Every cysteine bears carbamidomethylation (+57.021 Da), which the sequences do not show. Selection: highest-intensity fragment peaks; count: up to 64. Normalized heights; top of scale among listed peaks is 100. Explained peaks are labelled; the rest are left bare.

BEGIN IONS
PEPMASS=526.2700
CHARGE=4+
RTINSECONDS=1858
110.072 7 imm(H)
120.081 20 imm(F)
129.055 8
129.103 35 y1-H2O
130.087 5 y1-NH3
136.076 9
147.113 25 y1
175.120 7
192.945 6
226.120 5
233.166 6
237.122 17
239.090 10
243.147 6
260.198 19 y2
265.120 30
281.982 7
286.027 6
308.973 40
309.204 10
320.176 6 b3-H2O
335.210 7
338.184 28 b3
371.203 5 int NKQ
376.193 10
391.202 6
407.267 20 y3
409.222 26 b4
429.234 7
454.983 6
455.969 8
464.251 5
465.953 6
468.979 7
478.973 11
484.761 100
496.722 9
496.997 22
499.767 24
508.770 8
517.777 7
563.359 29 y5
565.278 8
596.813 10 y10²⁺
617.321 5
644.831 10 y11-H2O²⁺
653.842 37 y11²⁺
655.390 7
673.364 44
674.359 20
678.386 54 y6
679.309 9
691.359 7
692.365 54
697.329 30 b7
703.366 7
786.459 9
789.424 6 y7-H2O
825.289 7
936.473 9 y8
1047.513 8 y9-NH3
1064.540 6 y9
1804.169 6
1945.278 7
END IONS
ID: SIHASSNVNKQEEN(deam)GVFIK
Assignment confidence: 99%
Formula: C90H144N26O32; Calculated mass: 2101.0440 Da; Backbone bonds with an ion: 12 of 18; Source protein: tRNA (guanine(27)-N(2))-dimethyltransferase (TRMT1L, Q7Z2T5); Order not fixed by the main ion series: S1-H3, S5-N7, G15-V16

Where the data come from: Biological source: Homo sapiens. Precursor fragmentation: HCD.